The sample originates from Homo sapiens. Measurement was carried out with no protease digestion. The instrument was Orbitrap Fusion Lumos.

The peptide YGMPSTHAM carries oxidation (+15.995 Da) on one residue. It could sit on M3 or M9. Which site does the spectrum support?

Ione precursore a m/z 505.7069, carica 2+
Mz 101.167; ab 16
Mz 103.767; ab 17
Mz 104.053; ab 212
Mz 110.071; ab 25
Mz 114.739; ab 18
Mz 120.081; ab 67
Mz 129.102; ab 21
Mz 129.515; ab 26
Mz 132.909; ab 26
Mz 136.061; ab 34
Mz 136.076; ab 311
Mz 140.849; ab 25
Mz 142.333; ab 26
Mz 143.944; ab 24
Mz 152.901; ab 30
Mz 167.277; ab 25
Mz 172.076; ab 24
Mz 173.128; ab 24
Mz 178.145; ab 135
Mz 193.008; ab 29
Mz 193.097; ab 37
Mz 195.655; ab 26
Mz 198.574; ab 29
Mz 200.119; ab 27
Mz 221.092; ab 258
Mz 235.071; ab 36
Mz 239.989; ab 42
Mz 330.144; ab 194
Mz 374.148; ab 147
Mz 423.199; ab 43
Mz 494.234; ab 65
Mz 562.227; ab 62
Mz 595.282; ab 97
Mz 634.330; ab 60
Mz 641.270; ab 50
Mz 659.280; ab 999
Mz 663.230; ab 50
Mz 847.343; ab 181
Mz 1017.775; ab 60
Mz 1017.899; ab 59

Evidence: y6++ at 330.144, y3 at 374.148 and y6 at 659.280. Fits M9. Does not fit M3. The site of modification is M9; the peptide is YGMPSTHAM(ox).

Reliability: 0.99
Labelled peaks: 659.280 is y6, 136.076 is imm(Y), 221.092 is b2, 104.053 is imm(M), 330.144 is y6++, 847.343 is y8, 374.148 is y3, 595.282 is y6-CH4SO, 494.234 is int PSTHA, 562.227 is y5, 641.270 is y6-H2O, 423.199 is int PSTH, 193.097 is a2, 110.071 is imm(H)